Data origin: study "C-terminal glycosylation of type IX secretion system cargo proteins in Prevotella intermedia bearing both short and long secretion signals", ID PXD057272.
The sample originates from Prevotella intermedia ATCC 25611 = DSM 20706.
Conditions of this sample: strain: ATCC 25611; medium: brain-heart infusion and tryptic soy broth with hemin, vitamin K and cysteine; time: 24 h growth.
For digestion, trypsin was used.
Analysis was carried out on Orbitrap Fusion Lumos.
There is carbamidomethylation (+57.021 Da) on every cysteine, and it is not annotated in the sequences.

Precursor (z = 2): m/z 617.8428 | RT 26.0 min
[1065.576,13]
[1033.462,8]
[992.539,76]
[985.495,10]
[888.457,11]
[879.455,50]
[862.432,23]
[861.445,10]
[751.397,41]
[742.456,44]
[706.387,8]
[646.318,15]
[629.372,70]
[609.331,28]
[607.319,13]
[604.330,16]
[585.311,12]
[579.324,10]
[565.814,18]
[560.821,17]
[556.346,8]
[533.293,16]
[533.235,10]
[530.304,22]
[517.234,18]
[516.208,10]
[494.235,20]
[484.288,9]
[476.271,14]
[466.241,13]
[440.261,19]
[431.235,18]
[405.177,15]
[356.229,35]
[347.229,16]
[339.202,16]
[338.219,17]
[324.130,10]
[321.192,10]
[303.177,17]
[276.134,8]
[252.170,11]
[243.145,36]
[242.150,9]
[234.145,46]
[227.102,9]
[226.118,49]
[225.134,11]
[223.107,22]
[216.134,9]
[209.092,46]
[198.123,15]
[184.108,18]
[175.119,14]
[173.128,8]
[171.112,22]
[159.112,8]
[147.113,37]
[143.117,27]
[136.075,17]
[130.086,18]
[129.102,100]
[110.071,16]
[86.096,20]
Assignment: NKLQFQEISK
Certainty: confident, 99%
Modifications: none; Molecular formula: C55H91N15O17; Bond coverage: 9 of 9; Observed mass: 1233.671 Da; Residues the ladder does not order: none
Annotated peaks:
[1065.576,13] none
[1033.462,8] none
[992.539,76] y8
[985.495,10] none
[888.457,11] b7
[879.455,50] y7
[862.432,23] y7-NH3
[861.445,10] y7-H2O
[751.397,41] y6
[742.456,44] none
[706.387,8] none
[646.318,15] none
[629.372,70] none
[609.331,28] precursor-NH3(2+)
[607.319,13] none
[604.330,16] y5
[585.311,12] none
[579.324,10] none
[565.814,18] none
[560.821,17] y9(2+)
[556.346,8] none
[533.293,16] none
[533.235,10] int QFQE
[530.304,22] none
[517.234,18] none
[516.208,10] none
[494.235,20] none
[484.288,9] b4
[476.271,14] y4
[466.241,13] none
[440.261,19] none
[431.235,18] none
[405.177,15] int FQE
[356.229,35] b3
[347.229,16] y3
[339.202,16] b3-NH3
[338.219,17] b3-H2O
[324.130,10] none
[321.192,10] none
[303.177,17] none
[276.134,8] int QF
[252.170,11] none
[243.145,36] b2
[242.150,9] none
[234.145,46] y2
[227.102,9] none
[226.118,49] b2-NH3
[225.134,11] b2-H2O
[223.107,22] none
[216.134,9] y2-H2O
[209.092,46] none
[198.123,15] none
[184.108,18] none
[175.119,14] none
[173.128,8] none
[171.112,22] none
[159.112,8] none
[147.113,37] y1
[143.117,27] none
[136.075,17] none
[130.086,18] y1-NH3
[129.102,100] y1-H2O
[110.071,16] none
[86.096,20] imm. L/I
Apparently also in the isolation window: AVADHIVVGAGAR (2+, m/z 618.34): b2 171.11, y1 175.12, b3 242.15, y3 303.18, y5 431.24, b5 494.24, y6 530.30, b6 607.32, y7 629.37, b7 706.39, y8 742.46, y11 1065.58